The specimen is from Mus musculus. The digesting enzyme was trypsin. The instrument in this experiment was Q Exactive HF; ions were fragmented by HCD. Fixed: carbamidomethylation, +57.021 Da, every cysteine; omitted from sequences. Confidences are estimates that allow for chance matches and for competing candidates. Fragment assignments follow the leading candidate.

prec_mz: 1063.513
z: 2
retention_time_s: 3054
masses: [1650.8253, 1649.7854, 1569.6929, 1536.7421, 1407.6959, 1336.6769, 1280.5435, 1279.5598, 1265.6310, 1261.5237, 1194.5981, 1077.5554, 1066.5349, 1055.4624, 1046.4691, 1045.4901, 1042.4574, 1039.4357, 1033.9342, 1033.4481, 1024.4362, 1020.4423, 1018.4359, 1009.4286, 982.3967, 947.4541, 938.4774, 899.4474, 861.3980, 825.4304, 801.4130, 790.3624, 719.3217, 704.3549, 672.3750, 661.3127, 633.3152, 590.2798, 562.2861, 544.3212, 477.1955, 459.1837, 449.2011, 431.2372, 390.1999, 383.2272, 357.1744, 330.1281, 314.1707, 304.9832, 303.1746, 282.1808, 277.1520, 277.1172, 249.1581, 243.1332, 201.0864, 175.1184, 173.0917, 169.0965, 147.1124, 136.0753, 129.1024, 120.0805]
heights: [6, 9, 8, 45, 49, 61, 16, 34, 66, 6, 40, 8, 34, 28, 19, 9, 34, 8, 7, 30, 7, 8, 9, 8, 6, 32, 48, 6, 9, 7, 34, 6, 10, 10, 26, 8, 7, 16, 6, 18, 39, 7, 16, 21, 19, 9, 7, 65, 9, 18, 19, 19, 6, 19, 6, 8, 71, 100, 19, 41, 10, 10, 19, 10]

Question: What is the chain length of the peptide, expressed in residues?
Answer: 18 amino acid residues.

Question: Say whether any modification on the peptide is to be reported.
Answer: No, nothing to report.

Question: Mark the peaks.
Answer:
175.1184  y1 +R
303.1746  y2 +Q
431.2372  y3 +Q
544.3212  y4 +L
672.3750  y5 +Q
801.4130  y6 +E
938.4774  y7 +H
1066.5349  y8 +Q
1194.5981  y9 +Q
1265.6310  y10 +A
633.3152  y10 2+
1336.6769  y11 +A
1407.6959  y12 +A
704.3549  y12 2+
1536.7421  y13 +E
825.4304  y14 2+ +L
201.0864  b2 +AE
330.1281  b3 +E
477.1955  b4 +F
590.2798  b5 +L
719.3217  b6 +E
790.3624  b7 +A
861.3980  b8 +A
459.1837  b4-H2O
173.0917  a2
449.2011  a4
562.2861  a5
243.1332  int(LE)
277.1172  int(EF)
314.1707  int(LEA)
390.1999  int(EFL)
120.0805  imm F

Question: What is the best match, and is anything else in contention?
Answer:
* AEEFLEAAAQQHEQLQQR - almost certain

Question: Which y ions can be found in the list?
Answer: y1, y2, y3, y4, y5, y6, y7, y8, y9, y10, y11, y12, y13 and y14.